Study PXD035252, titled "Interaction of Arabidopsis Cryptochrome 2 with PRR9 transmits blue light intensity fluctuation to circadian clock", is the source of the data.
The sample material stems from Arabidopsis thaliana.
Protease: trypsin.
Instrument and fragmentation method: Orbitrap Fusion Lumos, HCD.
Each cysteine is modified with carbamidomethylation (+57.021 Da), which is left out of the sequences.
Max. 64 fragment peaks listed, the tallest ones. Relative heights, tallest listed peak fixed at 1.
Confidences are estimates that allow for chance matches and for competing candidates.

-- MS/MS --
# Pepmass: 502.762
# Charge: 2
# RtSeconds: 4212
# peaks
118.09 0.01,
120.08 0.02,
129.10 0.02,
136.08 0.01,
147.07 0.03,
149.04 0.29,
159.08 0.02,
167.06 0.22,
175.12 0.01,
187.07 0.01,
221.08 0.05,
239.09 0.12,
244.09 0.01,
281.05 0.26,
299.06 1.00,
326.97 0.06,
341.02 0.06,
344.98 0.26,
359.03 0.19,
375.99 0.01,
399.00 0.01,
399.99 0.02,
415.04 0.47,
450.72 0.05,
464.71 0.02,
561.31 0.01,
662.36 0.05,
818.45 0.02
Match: GEGVTSLWR [strong, 90%]
Modifications: none | Chemical formula: C44H69N13O14 | Calculated mass: 1003.5087 Da | Explained intensity: 4% | Bond coverage: 5 of 8 | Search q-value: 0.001 | Measured neutral mass: 1003.509 Da | Order not fixed by the main ion series: G1-E2, S6-W8
Fragment ions:
ion	m/z
a2	159.08
y1	175.12
b2	187.07
b3	244.09
y4	561.31
y5	662.36
y7	818.45